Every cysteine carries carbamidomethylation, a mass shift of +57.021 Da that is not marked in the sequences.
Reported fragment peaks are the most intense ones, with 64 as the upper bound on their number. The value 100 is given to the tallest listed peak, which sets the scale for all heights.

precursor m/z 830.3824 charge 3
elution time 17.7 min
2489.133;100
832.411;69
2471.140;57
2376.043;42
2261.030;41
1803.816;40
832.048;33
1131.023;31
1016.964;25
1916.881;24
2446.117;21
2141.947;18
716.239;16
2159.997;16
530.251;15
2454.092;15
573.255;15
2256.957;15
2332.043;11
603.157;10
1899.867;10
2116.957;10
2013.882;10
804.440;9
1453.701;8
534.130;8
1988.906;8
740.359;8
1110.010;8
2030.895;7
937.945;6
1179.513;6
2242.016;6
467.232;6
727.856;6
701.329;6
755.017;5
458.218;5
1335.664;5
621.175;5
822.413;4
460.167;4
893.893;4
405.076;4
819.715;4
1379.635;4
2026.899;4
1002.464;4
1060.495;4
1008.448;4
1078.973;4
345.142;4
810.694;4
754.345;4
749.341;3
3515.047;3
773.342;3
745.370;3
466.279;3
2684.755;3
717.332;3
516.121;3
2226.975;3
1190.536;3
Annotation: {"466.279": "y(3)", "1379.635": "y(11)", "1803.816": "y(15)", "1916.881": "y(16)", "2159.997": "y(18)", "2261.030": "y(19)", "1131.023": "y(19)++", "754.345": "y(19)+++", "2376.043": "y(20)", "458.218": "b(4)", "573.255": "b(5)", "893.893": "y(15)-NH3++", "1899.867": "y(16)-NH3", "2013.882": "y(17)-H2O", "2141.947": "y(18)-H2O", "1179.513": "y(20)-H2O++", "2489.133": "p", "345.142": "internal DTQ", "460.167": "internal DTQD"}
Proposed peptides:
* IDTQDIEASHYRGYGN[+0.9840]SDYKR, 0.55
Measured neutral mass: 2488.125 Da

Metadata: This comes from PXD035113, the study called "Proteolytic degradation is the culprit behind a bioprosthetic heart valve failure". Biological source: Homo sapiens. The peptides come from proteins digested with trypsin. The experiment used maXis as its mass spectrometer.